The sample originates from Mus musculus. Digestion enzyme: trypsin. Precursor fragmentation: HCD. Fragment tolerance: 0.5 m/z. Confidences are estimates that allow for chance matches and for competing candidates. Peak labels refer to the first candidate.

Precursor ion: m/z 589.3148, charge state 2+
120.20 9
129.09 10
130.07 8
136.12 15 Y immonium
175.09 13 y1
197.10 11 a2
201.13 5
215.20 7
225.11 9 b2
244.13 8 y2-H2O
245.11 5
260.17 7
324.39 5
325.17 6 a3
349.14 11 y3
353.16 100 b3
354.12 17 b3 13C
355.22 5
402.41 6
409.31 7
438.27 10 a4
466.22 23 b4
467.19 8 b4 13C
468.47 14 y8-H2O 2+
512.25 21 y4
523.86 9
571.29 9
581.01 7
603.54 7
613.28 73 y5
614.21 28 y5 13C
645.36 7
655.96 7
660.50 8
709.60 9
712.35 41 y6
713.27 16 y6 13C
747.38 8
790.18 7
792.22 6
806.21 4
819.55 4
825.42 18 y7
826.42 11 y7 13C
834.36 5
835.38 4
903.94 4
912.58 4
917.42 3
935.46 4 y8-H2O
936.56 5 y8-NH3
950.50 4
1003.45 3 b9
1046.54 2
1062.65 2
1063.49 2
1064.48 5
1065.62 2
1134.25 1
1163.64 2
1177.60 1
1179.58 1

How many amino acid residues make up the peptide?
It has 10 residues.

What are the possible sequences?
[Gln->pyro-Glu]-QLQLVTYSSR
Match confidence: 99%
Lower-ranked matches: none found

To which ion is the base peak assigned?
m/z 353.16 is identified as b3, representing the first 3 residues (QLQ), charge 1+.

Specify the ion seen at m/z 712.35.
The annotation at m/z 712.35 is y6, which stands for the last 6 residues (VTYSSR), charge 1+.

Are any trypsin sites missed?
Missed cleavages: none.

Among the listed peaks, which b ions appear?
b2, b3, b4 and b9.